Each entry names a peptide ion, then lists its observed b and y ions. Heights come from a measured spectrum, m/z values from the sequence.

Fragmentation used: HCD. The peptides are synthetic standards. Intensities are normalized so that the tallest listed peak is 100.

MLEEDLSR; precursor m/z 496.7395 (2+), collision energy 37
175.119 20 y1
245.132 18 b2
262.151 11 y2
374.174 2 b3
375.235 43 y3
490.262 23 y4
619.305 38 y5
731.328 6 b6
748.347 100 y6
861.431 37 y7

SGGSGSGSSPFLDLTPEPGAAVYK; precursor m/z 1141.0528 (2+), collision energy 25
145.061 2 b2
147.113 3 y1
310.176 16 y2
346.136 3 b5
409.245 9 y3
433.168 3 b6
480.282 10 y4
577.221 5 b8
664.253 17 b9
687.369 4 y13(2+)
705.393 54 y7
809.430 6 y15(2+)
834.436 3 y8
852.946 3 y16(2+)
908.374 7 b11
931.488 100 y9
996.999 4 y20(2+)
1021.458 10 b12
1032.536 39 y10
1040.515 4 y21(2+)
1136.485 10 b13
1145.620 16 y11
1249.570 11 b14
1260.647 28 y12
1350.617 19 b15
1373.731 10 y13
1576.713 8 b17
1617.852 38 y15
1704.884 6 y16

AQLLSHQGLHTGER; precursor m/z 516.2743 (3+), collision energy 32
175.119 11 y1
200.103 100 b2
300.148 10 y5(2+)
313.187 24 b3
361.183 11 y3
385.201 2 y7(2+)
449.230 6 y8(2+)
462.231 27 y4
517.760 58 y9(2+)
561.276 86 y10(2+)
599.290 29 y5
617.818 62 y11(2+)
674.360 90 y12(2+)
712.374 7 y6
769.395 60 y7
835.442 2 b8
897.454 49 y8
948.526 2 b9
1034.513 7 y9
1121.545 9 y10

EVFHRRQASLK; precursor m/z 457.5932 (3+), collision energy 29
147.113 36 y1
229.118 4 b2
260.197 2 y2
351.716 2 y6(2+)
413.228 1 b6(2+)
498.297 5 y8(2+)
512.775 3 b8(2+)
546.325 1 y5
556.291 51 b9(2+)
571.831 38 y9(2+)
612.833 100 b10(2+)
669.347 2 b5

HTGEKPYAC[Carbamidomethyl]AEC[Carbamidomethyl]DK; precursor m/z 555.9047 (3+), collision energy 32
147.113 53 y1
239.114 91 b2
262.140 18 y2
325.666 15 b6(2+)
407.198 14 b7(2+)
422.170 34 y3
425.178 29 b4
442.717 18 b8(2+)
553.273 32 b5
557.221 58 y9(2+)
621.268 31 y10(2+)
622.250 38 y5
622.772 23 b11(2+)
714.300 39 y12(2+)
764.824 100 y13(2+)
782.281 73 y6
853.318 74 y7
1016.381 32 y8
1113.434 77 y9

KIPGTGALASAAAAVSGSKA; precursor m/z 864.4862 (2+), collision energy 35
218.150 22 y2
242.186 10 b2
305.182 11 y3
362.203 15 y4
449.235 41 y5
484.282 2 b11(2+)
519.801 5 b12(2+)
548.304 15 y6
555.319 5 b13(2+)
590.838 3 b14(2+)
619.341 14 y7
690.378 17 y8
743.897 100 y18(2+)
761.415 17 y9
800.439 7 y19(2+)
809.488 2 b9
832.452 15 y10
919.484 35 y11
990.521 36 y12
1103.605 17 y13
1174.643 5 y14
1180.668 2 b14
1231.664 9 y15
1332.712 3 y16
1389.733 5 y17
1486.786 11 y18

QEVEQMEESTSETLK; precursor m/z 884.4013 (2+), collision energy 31
147.113 21 y1
258.108 100 b2
260.197 12 y2
357.177 65 b3
361.245 28 y3
486.219 21 b4
490.287 13 y4
577.319 28 y5
614.278 3 b5
678.367 24 y6
745.319 3 b6
765.399 60 y7
894.441 55 y8
1023.484 87 y9
1154.525 95 y10
1282.583 39 y11
1411.626 55 y12
1510.694 31 y13